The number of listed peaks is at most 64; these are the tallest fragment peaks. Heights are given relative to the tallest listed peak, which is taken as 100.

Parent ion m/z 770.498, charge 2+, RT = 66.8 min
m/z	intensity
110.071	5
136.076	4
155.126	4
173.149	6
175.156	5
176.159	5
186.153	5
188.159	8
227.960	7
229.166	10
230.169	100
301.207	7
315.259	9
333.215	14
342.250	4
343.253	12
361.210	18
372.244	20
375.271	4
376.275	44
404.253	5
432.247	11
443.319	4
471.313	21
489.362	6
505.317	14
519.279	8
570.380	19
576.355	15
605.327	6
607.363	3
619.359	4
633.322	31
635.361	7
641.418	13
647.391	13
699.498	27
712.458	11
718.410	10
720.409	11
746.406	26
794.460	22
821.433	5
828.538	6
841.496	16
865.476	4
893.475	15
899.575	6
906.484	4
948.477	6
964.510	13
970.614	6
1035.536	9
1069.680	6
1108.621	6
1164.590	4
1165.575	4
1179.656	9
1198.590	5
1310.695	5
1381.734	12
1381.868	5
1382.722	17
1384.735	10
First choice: (+229.16)-AAVVAAEPLLK(+229.16) (confident, 99%)
Modifications: a TMT 6/10/11-plex tag on the N-terminus and a TMT 6/10/11-plex tag on K11
Formula: C66[13C]8H128N14[15N]2O18
Bonds covered: 9 of 10
Protein: Ccp84Ae (Ccp84Ae, O97062)
Location: 113-123
Species: Drosophila melanogaster
Measured neutral mass: 1538.981 Da
Stretches of unproven order: P8-L9
Identified fragments:
376.275	y1 +K(+229.16)
489.362	y2 +L
699.498	y4 +PL
828.538	y5 +E
899.575	y6 +A
970.614	y7 +A
1069.680	y8 +V
301.207	b1 +(+229.16)-A
372.244	b2 +A
471.313	b3 +V
570.380	b4 +V
641.418	b5 +A
712.458	b6 +A
841.496	b7 +E
443.319	a3
230.169	whole tag

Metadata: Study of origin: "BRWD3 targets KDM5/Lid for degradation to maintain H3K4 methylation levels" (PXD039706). The sample under study is from Drosophila melanogaster. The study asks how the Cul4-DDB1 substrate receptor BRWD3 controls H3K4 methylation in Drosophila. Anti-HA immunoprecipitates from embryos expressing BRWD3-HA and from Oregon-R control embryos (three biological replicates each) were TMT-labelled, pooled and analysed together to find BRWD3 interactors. Recorded for this sample: material: embryos; time: 18-24 h after egg laying; extract: anti-HA immunoprecipitation; mixed conditions: BRWD3-HA IP and Oregon-R control IP, 3 replicates each. Digestion protease: trypsin. The spectra come from Orbitrap Fusion, and fragmentation was by HCD.